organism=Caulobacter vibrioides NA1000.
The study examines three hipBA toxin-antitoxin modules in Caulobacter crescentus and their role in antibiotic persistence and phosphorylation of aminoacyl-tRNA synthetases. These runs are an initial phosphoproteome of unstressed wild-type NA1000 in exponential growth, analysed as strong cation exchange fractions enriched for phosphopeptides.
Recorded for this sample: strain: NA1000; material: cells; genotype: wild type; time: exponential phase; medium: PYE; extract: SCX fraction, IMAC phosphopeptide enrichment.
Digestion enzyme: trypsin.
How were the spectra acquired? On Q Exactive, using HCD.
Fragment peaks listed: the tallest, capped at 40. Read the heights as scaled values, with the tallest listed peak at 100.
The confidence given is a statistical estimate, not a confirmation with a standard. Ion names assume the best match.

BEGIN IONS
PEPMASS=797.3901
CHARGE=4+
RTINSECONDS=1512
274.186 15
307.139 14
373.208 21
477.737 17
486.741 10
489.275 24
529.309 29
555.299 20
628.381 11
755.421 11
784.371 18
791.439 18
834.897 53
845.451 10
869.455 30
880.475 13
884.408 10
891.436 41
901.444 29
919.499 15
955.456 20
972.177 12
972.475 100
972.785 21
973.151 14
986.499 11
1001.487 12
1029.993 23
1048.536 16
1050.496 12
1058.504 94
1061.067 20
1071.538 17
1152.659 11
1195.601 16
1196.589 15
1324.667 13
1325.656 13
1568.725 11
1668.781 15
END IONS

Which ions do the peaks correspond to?
mz,ion
373.208,y3
529.309,y4
628.381,y5
791.439,y6
919.499,y7
1048.536,y8
1195.601,y9
1324.667,y10
784.371,y12^2+
1668.781,y13
834.897,y13^2+
891.436,y14^2+
1001.487,y16^2+
1029.993,y17^2+
1058.504,y18^2+
901.444,b8
972.475,b9
486.741,b9^2+
1071.538,b10
884.408,b8-NH3
955.456,b9-NH3
477.737,b9-H2O^2+

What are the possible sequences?
NGTTLREEAVGGGYLTNEEFEQYVRPEK, probability 0.99

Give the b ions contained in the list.
b8, b9 and b10.

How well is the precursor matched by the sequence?
Against the calculated m/z of 797.3889, the error is +1.5 ppm.

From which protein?
Fumarate hydratase class II (fumC, Q9A6I5), residues 431 to 458.

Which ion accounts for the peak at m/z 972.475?
m/z: 972.475 | Ion: b9 | Description: the first 9 residues (NGTTLREEA), charge 1+